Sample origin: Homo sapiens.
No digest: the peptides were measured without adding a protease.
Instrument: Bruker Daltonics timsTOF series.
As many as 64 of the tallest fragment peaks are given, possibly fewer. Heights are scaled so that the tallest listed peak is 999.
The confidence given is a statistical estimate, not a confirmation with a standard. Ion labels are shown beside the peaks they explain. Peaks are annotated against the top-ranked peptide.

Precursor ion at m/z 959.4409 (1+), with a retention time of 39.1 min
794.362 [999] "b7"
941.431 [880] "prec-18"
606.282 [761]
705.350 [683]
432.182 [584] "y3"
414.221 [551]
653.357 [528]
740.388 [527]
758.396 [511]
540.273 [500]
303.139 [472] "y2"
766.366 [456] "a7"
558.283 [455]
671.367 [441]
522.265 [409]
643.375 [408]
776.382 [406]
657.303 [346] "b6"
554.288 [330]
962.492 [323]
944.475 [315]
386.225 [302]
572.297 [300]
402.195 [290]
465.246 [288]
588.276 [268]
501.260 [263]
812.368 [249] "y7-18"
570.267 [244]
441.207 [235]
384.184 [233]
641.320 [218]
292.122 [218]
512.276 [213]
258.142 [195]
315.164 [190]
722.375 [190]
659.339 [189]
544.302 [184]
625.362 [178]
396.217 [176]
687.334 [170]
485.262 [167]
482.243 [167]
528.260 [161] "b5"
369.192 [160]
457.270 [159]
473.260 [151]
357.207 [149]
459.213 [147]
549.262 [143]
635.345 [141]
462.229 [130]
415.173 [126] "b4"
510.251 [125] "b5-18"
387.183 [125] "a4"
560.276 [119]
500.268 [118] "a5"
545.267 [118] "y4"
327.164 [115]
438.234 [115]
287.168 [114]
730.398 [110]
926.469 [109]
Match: EGDLIEHF
Est. probability: 0.99
Also possible: none close
Modifications: none
Monoisotopic mass: 958.4396 Da
Cleavages seen: 4 of 7
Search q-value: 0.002
Protein's organism: Homo sapiens
Stretches of unproven order: E1-L4